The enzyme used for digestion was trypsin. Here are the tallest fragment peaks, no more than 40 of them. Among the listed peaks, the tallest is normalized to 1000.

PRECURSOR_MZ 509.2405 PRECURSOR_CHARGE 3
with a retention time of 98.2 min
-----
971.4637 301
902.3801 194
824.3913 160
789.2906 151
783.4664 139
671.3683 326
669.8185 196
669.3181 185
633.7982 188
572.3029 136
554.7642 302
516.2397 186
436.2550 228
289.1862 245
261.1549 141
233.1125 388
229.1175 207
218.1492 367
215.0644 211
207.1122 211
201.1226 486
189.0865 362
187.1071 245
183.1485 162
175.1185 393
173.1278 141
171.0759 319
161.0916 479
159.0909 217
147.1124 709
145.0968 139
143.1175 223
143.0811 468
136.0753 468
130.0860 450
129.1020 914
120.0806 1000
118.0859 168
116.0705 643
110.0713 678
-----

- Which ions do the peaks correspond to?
  147.11 is y1, 218.15 is y2, 289.19 is y3, 145.10 is y3^2, 436.26 is y4, 824.39 is y7, 971.46 is y8, 554.76 is y9^2, 633.80 is y11^2, 669.32 is y12^2, 189.09 is b2, 129.10 is y1-18, 130.09 is y1-17, 201.12 is y2-17, 171.08 is b2-18, 161.09 is a2, 143.08 is internal-AA, 229.12 is internal-DI, 110.07 is imm(H), 120.08 is imm(F), 669.82 is y12^2 iso1

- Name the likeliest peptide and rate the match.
  STAGTHFC(cam)DIFAAK
Chance of being right: 0.99

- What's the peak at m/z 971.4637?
  The peak at m/z 971.4637 belongs to y8, i.e. the last 8 residues (FCDIFAAK), charge 1+.